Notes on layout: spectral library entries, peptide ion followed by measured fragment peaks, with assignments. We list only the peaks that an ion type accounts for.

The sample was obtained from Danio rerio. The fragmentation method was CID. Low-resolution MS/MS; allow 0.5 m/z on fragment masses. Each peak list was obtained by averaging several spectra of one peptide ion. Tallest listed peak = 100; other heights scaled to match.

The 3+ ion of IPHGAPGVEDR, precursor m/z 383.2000
175.0 13 y1
290.2 36 y2
330.2 11 b3-H2O
336.8 59 y6^2
365.0 57 b8^2
402.2 7 y3-NH3
419.2 100 y3
420.2 28 y3 isotope
429.8 13 b9^2
469.2 16 y9^2
476.2 24 b5
477.4 7 b5 isotope
518.2 14 y4
575.4 9 y5
630.4 28 b7
631.4 10 b7 isotope
729.4 8 b8
Match probability: 99%

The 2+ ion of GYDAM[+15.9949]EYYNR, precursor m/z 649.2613
221.0 12 b2
336.2 23 b3
407.2 16 b4
446.2 20 y6^2
452.2 100 y3
453.2 33 y3 isotope
539.2 18 y8^2
554.2 23 b5
615.4 70 y4
616.4 25 y4 isotope
640.2 34 p-H2O^2
665.2 19 b6-H2O
683.2 24 b6
744.4 74 y5
745.4 39 y5 isotope
846.4 34 b7
847.4 14 b7 isotope
891.4 59 y6
892.4 33 y6 isotope
962.4 23 y7
963.4 16 y7 isotope
1009.4 26 b8
1010.4 17 b8 isotope
1077.4 33 y8
1078.6 20 y8 isotope
1106.4 12 b9-NH3
Match probability: 99%